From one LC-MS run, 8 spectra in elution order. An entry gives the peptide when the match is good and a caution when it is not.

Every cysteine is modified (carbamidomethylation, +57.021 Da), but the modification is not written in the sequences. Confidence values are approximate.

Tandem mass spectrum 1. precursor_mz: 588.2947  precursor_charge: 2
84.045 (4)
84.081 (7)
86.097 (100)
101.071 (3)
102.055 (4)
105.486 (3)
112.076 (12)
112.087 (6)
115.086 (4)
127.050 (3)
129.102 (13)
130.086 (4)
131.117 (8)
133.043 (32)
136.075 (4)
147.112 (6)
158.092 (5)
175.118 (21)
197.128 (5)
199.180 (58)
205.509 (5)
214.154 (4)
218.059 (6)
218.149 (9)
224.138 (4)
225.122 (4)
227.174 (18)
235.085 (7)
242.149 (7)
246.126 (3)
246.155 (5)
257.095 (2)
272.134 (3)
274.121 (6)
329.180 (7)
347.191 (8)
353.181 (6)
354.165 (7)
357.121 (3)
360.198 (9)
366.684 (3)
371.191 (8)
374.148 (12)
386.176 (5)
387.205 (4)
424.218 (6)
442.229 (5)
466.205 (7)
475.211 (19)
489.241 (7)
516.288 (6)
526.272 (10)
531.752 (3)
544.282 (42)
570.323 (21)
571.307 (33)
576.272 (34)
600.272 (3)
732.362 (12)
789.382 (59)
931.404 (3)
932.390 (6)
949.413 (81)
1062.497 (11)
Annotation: [(175.118, "y1 +R"), (246.155, "y2 +A"), (360.198, "y3 +N"), (489.241, "y4 +E"), (576.272, "y5 +S"), (732.362, "y6 +K[Formyl]"), (366.684, "y6^2"), (789.382, "y7 +G"), (949.413, "y8 +C"), (475.211, "y8^2"), (1062.497, "y9 +L"), (531.752, "y9^2"), (227.174, "b2 +IL"), (387.205, "b3 +C"), (158.092, "y1-17"), (931.404, "y8-18"), (932.390, "y8-17"), (466.205, "y8-18^2"), (199.180, "a2"), (218.059, "internal CG"), (246.126, "internal LC-28"), (274.121, "internal LC"), (374.148, "internal CGK[Formyl]"), (84.045, "immonium E-18"), (86.097, "immonium L/I"), (102.055, "immonium E"), (112.087, "immonium R-17"), (133.043, "immonium C(cam)")]
Sequence: ILCGK[Formyl]SENAR 0.90
Modified residues: formylation on K5
Monoisotopic mass: 1174.5765 Da
From protein: Keratin, type I cuticular Ha3-I (Krt33a, Q8K0Y2)

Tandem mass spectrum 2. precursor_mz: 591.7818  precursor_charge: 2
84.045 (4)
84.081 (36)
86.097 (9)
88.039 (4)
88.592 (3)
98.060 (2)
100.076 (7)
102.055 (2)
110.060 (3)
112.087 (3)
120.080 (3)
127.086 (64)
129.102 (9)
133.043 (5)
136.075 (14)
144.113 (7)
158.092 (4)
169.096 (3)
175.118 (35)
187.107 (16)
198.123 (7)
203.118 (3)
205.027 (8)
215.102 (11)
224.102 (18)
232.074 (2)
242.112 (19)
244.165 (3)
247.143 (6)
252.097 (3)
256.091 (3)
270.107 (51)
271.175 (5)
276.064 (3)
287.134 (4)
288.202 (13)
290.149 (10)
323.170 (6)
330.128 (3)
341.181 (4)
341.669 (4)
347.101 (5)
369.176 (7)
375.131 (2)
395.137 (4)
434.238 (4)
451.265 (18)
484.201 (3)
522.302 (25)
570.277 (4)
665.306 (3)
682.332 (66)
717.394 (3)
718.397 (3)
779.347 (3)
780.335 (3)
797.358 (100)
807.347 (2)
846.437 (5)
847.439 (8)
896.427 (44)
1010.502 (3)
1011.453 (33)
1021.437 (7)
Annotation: [(175.118, "y1 +R"), (288.202, "y2 +L"), (451.265, "y3 +Y"), (522.302, "y4 +A"), (682.332, "y5 +C"), (341.669, "y5^2"), (797.358, "y6 +D"), (896.427, "y7 +V"), (1011.453, "y8 +D"), (287.134, "b2 +[Carbamyl]-KD"), (158.092, "y1-17"), (271.175, "y2-17"), (434.238, "y3-17"), (665.306, "y5-17"), (779.347, "y6-18"), (780.335, "y6-17"), (270.107, "b2-17"), (369.176, "b3-17"), (484.201, "b4-17"), (242.112, "b4-18^2"), (144.113, "a1"), (187.107, "internal DV-28"), (215.102, "internal DV"), (232.074, "internal CA"), (276.064, "internal DC"), (330.128, "internal DVD"), (347.101, "internal DCA"), (375.131, "internal VDC"), (395.137, "internal CAY"), (84.081, "immonium K-17"), (86.097, "immonium L/I"), (88.039, "immonium D"), (112.087, "immonium R-17"), (133.043, "immonium C(cam)"), (136.075, "immonium Y")]
Sequence: [Carbamyl]-KDVDCAYLR 0.90
Modified residues: carbamylation on the N-terminus
Monoisotopic mass: 1181.5499 Da

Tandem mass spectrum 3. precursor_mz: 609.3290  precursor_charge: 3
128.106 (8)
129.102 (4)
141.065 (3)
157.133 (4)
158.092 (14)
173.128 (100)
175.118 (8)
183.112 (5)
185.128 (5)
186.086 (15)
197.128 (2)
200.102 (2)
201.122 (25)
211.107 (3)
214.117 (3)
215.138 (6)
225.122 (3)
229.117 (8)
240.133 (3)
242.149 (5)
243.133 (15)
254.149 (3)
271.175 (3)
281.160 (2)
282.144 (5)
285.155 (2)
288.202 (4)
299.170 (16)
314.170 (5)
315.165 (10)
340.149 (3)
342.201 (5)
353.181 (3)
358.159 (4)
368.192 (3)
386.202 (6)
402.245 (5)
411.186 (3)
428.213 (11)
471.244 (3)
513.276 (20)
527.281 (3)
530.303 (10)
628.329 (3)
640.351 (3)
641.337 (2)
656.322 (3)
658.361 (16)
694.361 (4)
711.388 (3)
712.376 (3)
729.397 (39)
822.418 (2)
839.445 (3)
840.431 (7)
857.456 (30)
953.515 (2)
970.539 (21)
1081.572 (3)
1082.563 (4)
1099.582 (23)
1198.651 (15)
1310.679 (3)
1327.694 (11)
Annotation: [(175.118, "y1 +R"), (288.202, "y2 +L"), (402.245, "y3 +N"), (530.303, "y4 +Q"), (658.361, "y5 +Q"), (729.397, "y6 +A"), (857.456, "y7 +Q"), (970.539, "y8 +L"), (1099.582, "y9 +E"), (1198.651, "y10 +V"), (1327.694, "y11 +E"), (201.122, "b2 +TV"), (315.165, "b3 +N"), (386.202, "b4 +A"), (628.329, "b6 +LE"), (158.092, "y1-17"), (271.175, "y2-17"), (513.276, "y4-17"), (641.337, "y5-17"), (712.376, "y6-17"), (840.431, "y7-17"), (953.515, "y8-17"), (1081.572, "y9-18"), (1082.563, "y9-17"), (183.112, "b2-18"), (368.192, "b4-18"), (173.128, "a2"), (157.133, "internal AL-28"), (185.128, "internal AL"), (186.086, "internal NA"), (200.102, "internal QA"), (211.107, "internal EV-18"), (214.117, "internal VN"), (215.138, "internal LE-28"), (225.122, "internal LE-18"), (229.117, "internal EV"), (242.149, "internal LQ"), (243.133, "internal LE"), (285.155, "internal VNA"), (299.170, "internal NAL"), (314.170, "internal ALE"), (340.149, "internal EVE-18"), (342.201, "internal LEV"), (358.159, "internal EVE"), (428.213, "internal NALE"), (471.244, "internal LEVE")]
Sequence: TVNALEVELQAQQNLR 0.75; anything else 0.25

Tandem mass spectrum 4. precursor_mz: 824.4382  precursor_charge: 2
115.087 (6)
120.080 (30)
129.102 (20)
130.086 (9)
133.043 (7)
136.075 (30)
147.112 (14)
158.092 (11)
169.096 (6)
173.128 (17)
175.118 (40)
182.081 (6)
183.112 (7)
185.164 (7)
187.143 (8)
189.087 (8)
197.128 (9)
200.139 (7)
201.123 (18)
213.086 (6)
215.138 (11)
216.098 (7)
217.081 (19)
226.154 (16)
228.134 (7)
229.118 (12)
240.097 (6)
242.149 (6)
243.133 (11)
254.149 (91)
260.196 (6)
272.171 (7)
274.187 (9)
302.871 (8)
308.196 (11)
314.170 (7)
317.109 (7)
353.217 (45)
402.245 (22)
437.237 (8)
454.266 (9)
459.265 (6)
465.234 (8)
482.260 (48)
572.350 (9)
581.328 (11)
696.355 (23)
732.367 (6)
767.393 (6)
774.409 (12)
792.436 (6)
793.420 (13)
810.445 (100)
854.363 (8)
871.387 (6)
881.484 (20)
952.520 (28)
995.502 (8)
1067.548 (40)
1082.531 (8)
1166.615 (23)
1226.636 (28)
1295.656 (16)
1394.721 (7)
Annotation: [(175.118, "y1 +R"), (402.245, "y3 +LN"), (810.445, "y7"), (881.484, "y8 +A"), (952.520, "y9 +A"), (1067.548, "y10 +D"), (1166.615, "y11 +V"), (1295.656, "y12 +E"), (1394.721, "y13 +V"), (254.149, "b2 +[Delta:H(2)C(2)]-LN"), (353.217, "b3 +V"), (482.260, "b4 +E"), (581.328, "b5 +V"), (696.355, "b6 +D"), (767.393, "b7 +A"), (158.092, "y1-17"), (792.436, "y7-18"), (793.420, "y7-17"), (465.234, "b4-17"), (226.154, "a2"), (454.266, "a4"), (169.096, "internal AP"), (197.128, "internal PV"), (200.139, "internal LN-28"), (201.123, "internal VE-28"), (228.134, "internal LN"), (229.118, "internal VE")]
Sequence: [Delta:H(2)C(2)]-LNVEVDAAPPVDLNR 0.90
Modified residues: an acetaldehyde adduct on the N-terminus
Monoisotopic mass: 1646.8628 Da
From protein: Keratin, type I cuticular Ha5 (Krt35, Q497I4)

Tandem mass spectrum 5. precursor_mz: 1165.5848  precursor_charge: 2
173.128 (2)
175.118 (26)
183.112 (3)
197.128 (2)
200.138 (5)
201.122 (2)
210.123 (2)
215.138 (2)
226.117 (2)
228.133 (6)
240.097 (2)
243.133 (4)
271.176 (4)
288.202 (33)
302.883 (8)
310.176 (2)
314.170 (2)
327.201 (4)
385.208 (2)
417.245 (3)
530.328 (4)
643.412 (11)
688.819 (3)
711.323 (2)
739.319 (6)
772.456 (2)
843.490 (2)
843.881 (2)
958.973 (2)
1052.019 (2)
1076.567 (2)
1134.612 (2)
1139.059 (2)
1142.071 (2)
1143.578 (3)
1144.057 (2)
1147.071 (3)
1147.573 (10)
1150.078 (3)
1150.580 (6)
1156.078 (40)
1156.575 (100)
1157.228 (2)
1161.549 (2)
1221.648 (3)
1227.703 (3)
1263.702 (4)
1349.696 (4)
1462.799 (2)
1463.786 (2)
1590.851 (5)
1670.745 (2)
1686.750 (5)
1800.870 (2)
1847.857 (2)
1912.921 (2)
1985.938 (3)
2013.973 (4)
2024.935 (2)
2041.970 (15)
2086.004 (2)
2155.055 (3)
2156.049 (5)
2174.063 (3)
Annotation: nothing assigned
Sequence: not identified

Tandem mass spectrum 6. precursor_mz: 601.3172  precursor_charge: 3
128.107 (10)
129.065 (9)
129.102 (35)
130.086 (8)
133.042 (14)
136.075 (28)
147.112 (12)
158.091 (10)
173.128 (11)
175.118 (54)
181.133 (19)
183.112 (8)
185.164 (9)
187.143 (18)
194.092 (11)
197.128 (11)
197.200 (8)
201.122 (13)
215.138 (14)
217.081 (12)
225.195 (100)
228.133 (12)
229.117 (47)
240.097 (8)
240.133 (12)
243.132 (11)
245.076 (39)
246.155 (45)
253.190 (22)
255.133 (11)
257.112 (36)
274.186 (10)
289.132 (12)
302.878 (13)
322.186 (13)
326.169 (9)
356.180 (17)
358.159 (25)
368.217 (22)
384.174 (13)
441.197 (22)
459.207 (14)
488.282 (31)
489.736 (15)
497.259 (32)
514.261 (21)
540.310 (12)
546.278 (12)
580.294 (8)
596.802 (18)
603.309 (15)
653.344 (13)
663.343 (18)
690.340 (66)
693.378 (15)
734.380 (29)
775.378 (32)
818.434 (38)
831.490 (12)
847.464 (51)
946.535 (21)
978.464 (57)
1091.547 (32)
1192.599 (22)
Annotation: [(175.118, "y1 +R"), (246.155, "y2 +A"), (488.282, "y4 +LE"), (603.309, "y5 +D"), (690.340, "y6 +S"), (818.434, "y7 +K"), (978.464, "y8 +C"), (489.736, "y8^2"), (1091.547, "y9 +L"), (546.278, "y9^2"), (1192.599, "y10 +T"), (596.802, "y10^2"), (653.344, "y11^2 +L"), (775.378, "y13^2 +DE"), (253.190, "b2 +[Delta:H(2)C(2)]-IL"), (368.217, "b3 +D"), (497.259, "b4 +E"), (158.091, "y1-17"), (693.378, "b6-18"), (225.195, "a2"), (187.143, "internal LT-28"), (197.128, "internal LT-18"), (201.122, "internal LD-28"), (215.138, "internal LT"), (217.081, "internal DE-28"), (229.117, "internal LD"), (243.132, "internal EL"), (245.076, "internal DE"), (289.132, "internal CK"), (358.159, "internal LDE"), (459.207, "internal DELT"), (133.042, "immonium C(cam)")]
Sequence: [Delta:H(2)C(2)]-ILDELTLCKSDLEAR 0.85; anything else 0.15
Modified residues: an acetaldehyde adduct on the N-terminus
Monoisotopic mass: 1800.9292 Da

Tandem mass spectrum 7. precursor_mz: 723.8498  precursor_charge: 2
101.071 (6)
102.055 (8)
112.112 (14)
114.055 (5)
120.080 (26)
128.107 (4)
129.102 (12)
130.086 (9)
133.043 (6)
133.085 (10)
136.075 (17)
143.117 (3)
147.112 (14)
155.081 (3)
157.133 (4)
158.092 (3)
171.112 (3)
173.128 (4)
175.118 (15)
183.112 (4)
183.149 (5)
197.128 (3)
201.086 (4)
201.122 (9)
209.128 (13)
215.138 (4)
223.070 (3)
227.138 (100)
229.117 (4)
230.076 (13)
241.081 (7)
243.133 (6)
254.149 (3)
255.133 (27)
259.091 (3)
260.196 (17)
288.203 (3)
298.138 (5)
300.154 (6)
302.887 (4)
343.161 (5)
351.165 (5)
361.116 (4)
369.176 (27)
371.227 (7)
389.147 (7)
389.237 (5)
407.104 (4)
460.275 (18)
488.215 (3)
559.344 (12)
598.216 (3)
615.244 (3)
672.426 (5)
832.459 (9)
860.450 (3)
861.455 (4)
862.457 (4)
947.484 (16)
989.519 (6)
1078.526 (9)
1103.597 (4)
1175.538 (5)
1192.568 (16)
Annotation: [(147.112, "y1 +K"), (260.196, "y2 +I"), (389.237, "y3 +E"), (460.275, "y4 +A"), (559.344, "y5 +V"), (672.426, "y6 +I"), (832.459, "y7 +C"), (947.484, "y8 +D"), (1078.526, "y9 +M"), (1192.568, "y10 +N"), (255.133, "b2 +[Delta:H(2)C(2)]-DL"), (369.176, "b3 +N"), (615.244, "b5 +MD"), (129.102, "y1-18"), (130.086, "y1-17"), (371.227, "y3-18"), (1175.538, "y10-17"), (351.165, "b3-18"), (598.216, "b5-17"), (114.055, "a1"), (227.138, "a2"), (143.117, "internal VA-28"), (171.112, "internal VA"), (201.086, "internal AE"), (215.138, "internal EI-28"), (243.133, "internal EI"), (300.154, "internal VAE"), (361.116, "internal NMD"), (389.147, "internal DCI"), (407.104, "internal MDC"), (488.215, "internal DCIV"), (102.055, "immonium E"), (133.043, "immonium C(cam)")]
Sequence: [Delta:H(2)C(2)]-DLNMDCIVAEIK 0.80; anything else 0.20

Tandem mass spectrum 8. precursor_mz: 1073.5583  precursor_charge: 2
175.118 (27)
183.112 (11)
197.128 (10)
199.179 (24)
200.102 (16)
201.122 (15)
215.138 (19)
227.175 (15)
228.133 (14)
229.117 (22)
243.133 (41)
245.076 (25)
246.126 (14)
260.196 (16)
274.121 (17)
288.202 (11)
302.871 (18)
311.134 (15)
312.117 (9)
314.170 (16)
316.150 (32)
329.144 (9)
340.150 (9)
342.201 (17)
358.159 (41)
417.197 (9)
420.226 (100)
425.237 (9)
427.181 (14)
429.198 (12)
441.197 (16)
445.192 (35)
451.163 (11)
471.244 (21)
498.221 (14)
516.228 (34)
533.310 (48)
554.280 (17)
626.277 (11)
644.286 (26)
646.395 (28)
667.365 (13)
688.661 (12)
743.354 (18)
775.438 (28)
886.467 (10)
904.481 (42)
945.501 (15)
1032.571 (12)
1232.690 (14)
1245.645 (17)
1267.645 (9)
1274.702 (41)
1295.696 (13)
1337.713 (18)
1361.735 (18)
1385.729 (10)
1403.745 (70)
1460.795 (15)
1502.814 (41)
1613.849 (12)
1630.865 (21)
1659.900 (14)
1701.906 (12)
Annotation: [(260.196, "y2 +LK"), (420.226, "y3 +C"), (533.310, "y4 +L"), (646.395, "y5 +L"), (775.438, "y6 +E"), (904.481, "y7 +E"), (1274.702, "y10 +SLR[Methyl]"), (1403.745, "y11 +E"), (1502.814, "y12 +V"), (1630.865, "y13 +Q"), (1701.906, "y14 +A"), (316.150, "b3 +SDL"), (445.192, "b4 +E"), (516.228, "b5 +A"), (644.286, "b6 +Q"), (743.354, "b7 +V"), (886.467, "y7-18"), (1385.729, "y11-18"), (1613.849, "y13-17"), (427.181, "b4-18"), (498.221, "b5-18"), (626.277, "b6-18"), (417.197, "a4"), (183.112, "internal SL-18"), (199.179, "internal LL-28"), (200.102, "internal AQ"), (201.122, "internal SL"), (215.138, "internal LE-28"), (227.175, "internal LL"), (228.133, "internal QV"), (229.117, "internal DL"), (243.133, "internal LE"), (246.126, "internal LC-28"), (274.121, "internal LC"), (311.134, "internal EAQ-18"), (314.170, "internal LEA"), (329.144, "internal EAQ"), (340.150, "internal DLE-18"), (358.159, "internal DLE"), (429.198, "internal DLEA")]
Sequence: SDLEAQVESLR[Methyl]EELLCLK 0.60; SDLEAQVESLRE[Methyl]ELLCLK 0.15; SDLEAQVESLREE[Methyl]LLCLK 0.05; anything else 0.20
From protein: Keratin, type I cuticular Ha4 (Krt34, Q9D646)

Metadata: In terms of species, the sample is from Mus musculus. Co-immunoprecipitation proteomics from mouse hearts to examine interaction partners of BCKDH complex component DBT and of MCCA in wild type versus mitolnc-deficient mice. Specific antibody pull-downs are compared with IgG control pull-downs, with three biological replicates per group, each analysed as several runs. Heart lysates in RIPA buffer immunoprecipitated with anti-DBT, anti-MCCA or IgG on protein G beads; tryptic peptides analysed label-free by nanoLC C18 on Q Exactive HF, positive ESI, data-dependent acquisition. The sample: genotype: wild type; treatment: anti-MCCA antibody pull-down. Protease for the digest: trypsin. Fragmentation type: HCD.